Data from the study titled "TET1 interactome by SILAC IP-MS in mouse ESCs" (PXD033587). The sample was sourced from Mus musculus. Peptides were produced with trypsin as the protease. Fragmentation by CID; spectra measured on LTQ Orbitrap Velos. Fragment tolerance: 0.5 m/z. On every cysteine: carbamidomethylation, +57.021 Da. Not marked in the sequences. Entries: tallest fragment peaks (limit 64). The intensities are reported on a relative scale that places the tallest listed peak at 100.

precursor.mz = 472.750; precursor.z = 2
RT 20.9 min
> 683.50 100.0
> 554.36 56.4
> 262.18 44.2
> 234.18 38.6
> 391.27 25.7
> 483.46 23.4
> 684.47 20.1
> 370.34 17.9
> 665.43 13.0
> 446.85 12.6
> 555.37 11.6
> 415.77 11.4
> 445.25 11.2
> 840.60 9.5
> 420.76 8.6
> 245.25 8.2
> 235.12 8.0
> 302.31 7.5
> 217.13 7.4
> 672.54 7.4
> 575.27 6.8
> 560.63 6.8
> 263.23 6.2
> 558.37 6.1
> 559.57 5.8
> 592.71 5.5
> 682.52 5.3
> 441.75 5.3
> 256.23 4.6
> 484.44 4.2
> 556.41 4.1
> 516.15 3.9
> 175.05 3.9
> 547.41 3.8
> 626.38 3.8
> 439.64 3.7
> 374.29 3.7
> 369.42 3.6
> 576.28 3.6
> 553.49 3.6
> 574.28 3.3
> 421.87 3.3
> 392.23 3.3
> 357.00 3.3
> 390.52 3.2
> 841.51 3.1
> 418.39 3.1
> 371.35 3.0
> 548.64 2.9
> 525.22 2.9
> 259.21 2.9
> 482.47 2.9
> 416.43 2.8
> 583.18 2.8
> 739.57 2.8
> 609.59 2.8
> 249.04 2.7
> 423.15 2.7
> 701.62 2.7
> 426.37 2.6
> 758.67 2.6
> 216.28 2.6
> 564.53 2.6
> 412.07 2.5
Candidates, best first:
  NFEALNAR[Label:13C(6)15N(4)] (0.99)
Explained intensity: 68%
From protein: Chromodomain-helicase-DNA-binding protein 4 (Chd4, Q6PDQ2)
Organism: Mus musculus
Precursor neutral mass: 943.485 Da
Matched peaks: 234.18 -> a2 | 245.25 -> b2-NH3 | 256.23 -> y2 | 262.18 -> b2 | 370.34 -> y3 | 371.35 -> y3 M+1 | 374.29 -> b3-NH3 | 391.27 -> b3 | 392.23 -> b3 M+1 | 415.77 -> y7²⁺ | 445.25 -> b4-NH3 | 483.46 -> y4 | 484.44 -> y4 M+1 | 547.41 -> a5 | 554.36 -> y5 | 555.37 -> y5 M+1 | 558.37 -> b5-NH3 | 665.43 -> y6-H2O | 683.50 -> y6 | 684.47 -> y6 M+1